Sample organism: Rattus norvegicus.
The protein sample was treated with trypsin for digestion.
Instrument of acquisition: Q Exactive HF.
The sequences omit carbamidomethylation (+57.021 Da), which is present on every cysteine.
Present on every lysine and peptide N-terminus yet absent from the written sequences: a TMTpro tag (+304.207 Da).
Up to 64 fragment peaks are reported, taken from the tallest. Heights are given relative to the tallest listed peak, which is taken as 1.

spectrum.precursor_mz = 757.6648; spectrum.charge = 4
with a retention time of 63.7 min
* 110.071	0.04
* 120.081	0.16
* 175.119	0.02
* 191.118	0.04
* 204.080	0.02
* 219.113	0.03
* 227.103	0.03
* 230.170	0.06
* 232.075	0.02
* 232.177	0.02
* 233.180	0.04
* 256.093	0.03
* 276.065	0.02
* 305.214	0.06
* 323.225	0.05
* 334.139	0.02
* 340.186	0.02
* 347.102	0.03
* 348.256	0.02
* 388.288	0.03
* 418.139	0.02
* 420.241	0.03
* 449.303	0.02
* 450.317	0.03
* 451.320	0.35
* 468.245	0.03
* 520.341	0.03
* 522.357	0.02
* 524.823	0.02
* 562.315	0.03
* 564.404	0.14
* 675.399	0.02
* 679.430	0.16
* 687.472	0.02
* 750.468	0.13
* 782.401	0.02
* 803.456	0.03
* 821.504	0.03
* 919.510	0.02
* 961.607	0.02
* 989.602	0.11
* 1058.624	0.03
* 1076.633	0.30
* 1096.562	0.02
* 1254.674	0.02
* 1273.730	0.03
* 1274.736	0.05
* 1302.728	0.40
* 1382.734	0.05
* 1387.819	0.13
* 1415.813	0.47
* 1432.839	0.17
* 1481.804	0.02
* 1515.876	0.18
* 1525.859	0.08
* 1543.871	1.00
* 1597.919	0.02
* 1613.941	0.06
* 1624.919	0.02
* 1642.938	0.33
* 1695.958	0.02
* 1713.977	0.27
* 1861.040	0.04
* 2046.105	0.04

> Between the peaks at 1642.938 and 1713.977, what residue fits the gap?
A difference of 71.039 is observed; it matches alanine (A), residue mass 71.037.

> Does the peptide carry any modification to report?
None.

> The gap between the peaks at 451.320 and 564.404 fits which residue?
For a gap of 113.084, the match is leucine or isoleucine (L/I), with residue mass 113.084.

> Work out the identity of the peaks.
imm. H (110.071), imm. F (120.081), internal AF-CO (191.118), internal CA-CO (204.080), internal AF (219.113), internal PE (227.103), internal CA (232.075), internal DC (276.065), tag ion (305.214), internal FAD (334.139), internal PEL (340.186), internal ADC (347.102), internal ADCA (418.139), b1 (420.241), y1 (451.320), internal PELQ (468.245), y2 (564.404), y3 (679.430), y4 (750.468), y5 (821.504), a3 (961.607), b3 (989.602), b4-H2O (1058.624), b4 (1076.633), y7 (1096.562), a6 (1274.736), b6 (1302.728), a7 (1387.819), b7 (1415.813), a8 (1515.876), b8-H2O (1525.859), b8 (1543.871), b9-H2O (1624.919), b9 (1642.938), b10-H2O (1695.958), b10 (1713.977), b11 (1861.040)

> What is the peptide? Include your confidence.
DKHSPELQVAFADCAADIK (99%)

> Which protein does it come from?
Small ribosomal subunit protein mS39 (Ptcd3, A0A8I6ANU2), residues 561 to 579.

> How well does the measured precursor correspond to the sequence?
Referenced to the computed m/z of 757.6652, the error is -0.5 ppm.

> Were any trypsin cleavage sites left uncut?
Missed sites: 1, after K2.

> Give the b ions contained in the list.
b1, b3, b4, b6, b7, b8, b9, b10 and b11.